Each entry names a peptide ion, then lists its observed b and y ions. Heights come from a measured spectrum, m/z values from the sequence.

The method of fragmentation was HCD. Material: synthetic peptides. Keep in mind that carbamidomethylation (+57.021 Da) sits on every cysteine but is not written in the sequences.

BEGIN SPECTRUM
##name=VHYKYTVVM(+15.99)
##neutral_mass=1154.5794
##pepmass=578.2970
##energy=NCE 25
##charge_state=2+
No., m/z, I [%], ion
1, 166.053, 69, y(1)
2, 237.135, 80, b(2)
3, 265.122, 51, y(2)
4, 346.182, 2, b(5)++
5, 364.190, 5, y(3)
6, 396.706, 2, b(6)++
7, 400.198, 15, b(3)
8, 446.240, 12, b(7)++
9, 465.238, 4, y(4)
10, 495.774, 18, b(8)++
11, 528.293, 4, b(4)
12, 528.763, 87, y(8)++
13, 628.301, 3, y(5)
14, 691.356, 7, b(5)
15, 756.396, 13, y(6)
16, 792.404, 11, b(6)
17, 891.472, 41, b(7)
18, 919.459, 100, y(7)
19, 990.541, 49, b(8)
20, 1056.518, 2, y(8)
END SPECTRUM

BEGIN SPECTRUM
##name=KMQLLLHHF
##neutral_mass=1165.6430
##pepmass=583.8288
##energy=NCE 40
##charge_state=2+
No., m/z, I [%], ion
1, 166.086, 7, y(1)
2, 251.146, 10, b(4)++
3, 260.143, 9, b(2)
4, 303.145, 100, y(2)
5, 364.230, 16, b(6)++
6, 388.201, 13, b(3)
7, 440.204, 30, y(3)
8, 501.285, 10, b(4)
9, 553.288, 7, y(4)
10, 614.369, 11, b(5)
11, 666.372, 6, y(5)
12, 727.453, 8, b(6)
13, 779.456, 4, y(6)
14, 864.512, 12, b(7)
15, 1038.555, 4, y(8)
END SPECTRUM

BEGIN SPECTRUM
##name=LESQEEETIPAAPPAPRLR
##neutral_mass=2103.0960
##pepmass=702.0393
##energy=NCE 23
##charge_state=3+
No., m/z, I [%], ion
1, 243.134, 49, b(2)
2, 330.166, 9, b(3)
3, 355.227, 3, y(6)++
4, 403.753, 40, y(7)++
5, 458.225, 6, b(4)
6, 523.317, 81, y(10)++
7, 579.859, 14, y(11)++
8, 587.267, 10, b(5)
9, 630.383, 28, y(12)++
10, 694.904, 33, y(13)++
11, 716.310, 3, b(6)
12, 759.425, 51, y(14)++
13, 823.947, 55, y(15)++
14, 845.352, 3, b(7)
15, 887.976, 14, y(16)++
16, 931.492, 100, y(17)++
17, 946.400, 3, b(8)
18, 996.013, 12, y(18)++
19, 1059.484, 8, b(9)
END SPECTRUM

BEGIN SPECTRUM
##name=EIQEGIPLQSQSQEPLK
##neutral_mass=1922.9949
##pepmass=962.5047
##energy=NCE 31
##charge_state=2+
No., m/z, I [%], ion
1, 147.113, 2, y(1)
2, 243.134, 3, b(2)
3, 357.250, 11, y(3)
4, 371.193, 8, b(3)
5, 486.292, 3, y(4)
6, 500.235, 3, b(4)
7, 557.257, 18, b(5)
8, 614.351, 3, y(5)
9, 627.838, 7, y(11)++
10, 670.341, 5, b(6)
11, 701.383, 8, y(6)
12, 829.441, 3, y(7)
13, 916.473, 11, y(8)
14, 1044.532, 6, y(9)
15, 1157.616, 2, y(10)
16, 1254.669, 100, y(11)
17, 1367.753, 2, y(12)
18, 1424.774, 7, y(13)
19, 1553.817, 3, y(14)
END SPECTRUM

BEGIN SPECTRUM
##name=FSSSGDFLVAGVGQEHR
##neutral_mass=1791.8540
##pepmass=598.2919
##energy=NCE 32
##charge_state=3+
No., m/z, I [%], ion
1, 175.119, 22, y(1)
2, 235.108, 28, b(2)
3, 312.178, 13, y(2)
4, 313.654, 5, y(5)++
5, 322.140, 2, b(3)
6, 363.188, 5, y(6)++
7, 391.699, 7, y(7)++
8, 427.217, 15, y(8)++
9, 441.220, 7, y(3)
10, 466.193, 4, b(5)
11, 476.752, 7, y(9)++
12, 533.294, 6, y(10)++
13, 569.279, 7, y(4)
14, 581.220, 5, b(6)
15, 606.828, 5, y(11)++
16, 626.300, 59, y(5)
17, 692.852, 6, y(13)++
18, 725.369, 21, y(6)
19, 728.289, 5, b(7)
20, 736.368, 9, y(14)++
21, 779.884, 12, y(15)++
22, 782.390, 76, y(7)
23, 823.400, 14, y(16)++
24, 841.373, 7, b(8)
25, 853.427, 100, y(8)
26, 952.496, 47, y(9)
27, 1065.580, 13, y(10)
28, 1212.648, 4, y(11)
END SPECTRUM

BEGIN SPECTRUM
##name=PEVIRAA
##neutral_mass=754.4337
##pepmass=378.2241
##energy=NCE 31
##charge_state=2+
No., m/z, I [%], ion
1, 227.103, 20, b(2)
2, 298.182, 2, b(5)++
3, 317.193, 7, y(3)
4, 326.171, 5, b(3)
5, 333.700, 2, b(6)++
6, 430.277, 19, y(4)
7, 529.346, 65, y(5)
8, 658.388, 100, y(6)
END SPECTRUM

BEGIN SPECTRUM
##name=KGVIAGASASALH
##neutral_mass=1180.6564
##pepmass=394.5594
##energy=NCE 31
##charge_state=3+
No., m/z, I [%], ion
1, 156.077, 100, y(1)
2, 186.124, 2, b(2)
3, 214.119, 3, y(4)++
4, 235.160, 3, b(5)++
5, 249.637, 2, y(5)++
6, 263.671, 2, b(6)++
7, 269.161, 26, y(2)
8, 285.192, 9, b(3)
9, 293.153, 2, y(6)++
10, 340.198, 14, y(3)
11, 398.276, 26, b(4)
12, 427.230, 57, y(4)
13, 469.313, 13, b(5)
14, 498.267, 21, y(5)
15, 526.335, 48, b(6)
16, 585.299, 21, y(6)
17, 597.372, 26, b(7)
18, 684.404, 9, b(8)
19, 713.358, 2, y(8)
20, 755.441, 1, b(9)
END SPECTRUM

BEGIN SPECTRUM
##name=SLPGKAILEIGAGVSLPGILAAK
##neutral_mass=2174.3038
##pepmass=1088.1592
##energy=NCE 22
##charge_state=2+
No., m/z, I [%], ion
1, 289.187, 10, y(3)
2, 402.271, 10, y(4)
3, 667.414, 19, b(7)
4, 669.429, 56, y(7)
5, 780.498, 12, b(8)
6, 782.513, 12, y(8)
7, 869.545, 44, y(9)
8, 909.540, 16, b(9)
9, 968.614, 11, y(10)
10, 979.588, 9, b(21)++
11, 988.101, 100, y(21)++
12, 1015.106, 10, b(22)++
13, 1022.624, 45, b(10)
14, 1025.635, 38, y(11)
15, 1096.672, 17, y(12)
16, 1150.683, 31, b(12)
17, 1153.694, 63, y(13)
18, 1207.704, 10, b(13)
19, 1306.773, 33, b(14)
20, 1393.805, 18, b(15)
21, 1395.821, 16, y(15)
22, 1506.889, 38, b(16)
23, 1508.905, 18, y(16)
24, 1693.026, 6, y(18)
25, 1774.047, 5, b(19)
26, 1887.131, 5, b(20)
END SPECTRUM